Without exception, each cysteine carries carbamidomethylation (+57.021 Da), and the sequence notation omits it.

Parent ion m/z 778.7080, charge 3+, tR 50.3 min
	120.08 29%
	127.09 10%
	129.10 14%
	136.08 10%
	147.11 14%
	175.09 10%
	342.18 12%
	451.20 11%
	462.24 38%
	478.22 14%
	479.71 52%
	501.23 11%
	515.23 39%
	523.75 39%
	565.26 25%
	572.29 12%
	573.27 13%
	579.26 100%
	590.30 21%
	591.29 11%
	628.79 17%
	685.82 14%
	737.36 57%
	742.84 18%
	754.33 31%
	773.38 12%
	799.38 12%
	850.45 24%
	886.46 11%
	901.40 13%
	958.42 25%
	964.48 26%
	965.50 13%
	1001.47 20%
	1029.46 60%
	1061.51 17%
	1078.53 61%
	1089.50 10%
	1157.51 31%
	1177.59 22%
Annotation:
ion	m/z
b_10^2	579.26
y_8	1078.53
b_9	1029.46
y_5	737.36
b_8^2	479.71
b_9^2	515.23
y_3	462.24
b_10	1157.51
b_6	754.33
imm F	120.08
y_7	964.48
b_8	958.42
y_6	850.45
y_9	1177.59
y_4	590.30
a_9	1001.47
b_13^2	742.84
b_11^2	628.79
y_8-17	1061.51
y_1	147.11
y_1-18	129.10
b_12^2	685.82
y_4-17	573.27
b_7	901.40
b_14^2	799.38
internal-QVN	342.18
y_4-18	572.29
b_7^2	451.20
a_2	175.09
Assignment: AMHREEFGAQVNNLFQWEK
Confidence: 99%
Calculated mass: 2333.1011 Da
Taxon: Homo sapiens
Precursor neutral mass: 2333.102 Da

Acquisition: organism=Homo sapiens. enzyme=trypsin. The fragments were produced by HCD.